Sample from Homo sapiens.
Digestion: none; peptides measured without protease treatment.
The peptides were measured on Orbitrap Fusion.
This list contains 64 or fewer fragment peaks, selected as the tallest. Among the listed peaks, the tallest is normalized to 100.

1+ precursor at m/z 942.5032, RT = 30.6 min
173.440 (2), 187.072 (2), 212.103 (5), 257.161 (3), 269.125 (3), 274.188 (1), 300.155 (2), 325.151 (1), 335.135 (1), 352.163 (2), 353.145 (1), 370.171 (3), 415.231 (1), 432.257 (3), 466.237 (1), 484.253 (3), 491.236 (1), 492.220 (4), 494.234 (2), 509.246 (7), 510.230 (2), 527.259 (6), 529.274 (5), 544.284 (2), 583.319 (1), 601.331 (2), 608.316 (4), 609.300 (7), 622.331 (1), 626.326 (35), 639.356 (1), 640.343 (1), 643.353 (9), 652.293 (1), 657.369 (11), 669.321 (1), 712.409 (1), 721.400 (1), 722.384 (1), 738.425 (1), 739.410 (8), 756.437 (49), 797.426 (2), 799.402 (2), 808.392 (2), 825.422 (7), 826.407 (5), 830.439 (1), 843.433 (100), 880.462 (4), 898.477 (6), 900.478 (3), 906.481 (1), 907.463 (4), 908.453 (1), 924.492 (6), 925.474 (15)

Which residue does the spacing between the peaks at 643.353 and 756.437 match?
Gap 113.084: leucine or isoleucine (L/I), residue mass 113.084.

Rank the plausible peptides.
GELPNGTRV (99%)

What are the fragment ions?
187.072 b2, 212.103 internal PN, 269.125 internal PNG, 274.188 y2, 300.155 b3, 370.171 internal PNGT, 415.231 y4-NH3, 432.257 y4, 529.274 y5-NH3, 626.326 y6-NH3, 643.353 y6, 652.293 b7-NH3, 669.321 b7, 738.425 y7-H2O, 739.410 y7-NH3, 756.437 y7, 797.426 a8, 808.392 b8-NH3, 825.422 b8, 924.492 parent-H2O, 925.474 parent-NH3

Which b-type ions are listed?
b2, b3, b7 and b8.

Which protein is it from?
Serine/threonine-protein kinase pim-1 (PIM1, P11309), residues 78 to 86.

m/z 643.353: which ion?
m/z 643.353 represents y6, namely the last 6 residues (PNGTRV), charge 1+.

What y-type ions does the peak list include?
y2, y4, y6 and y7.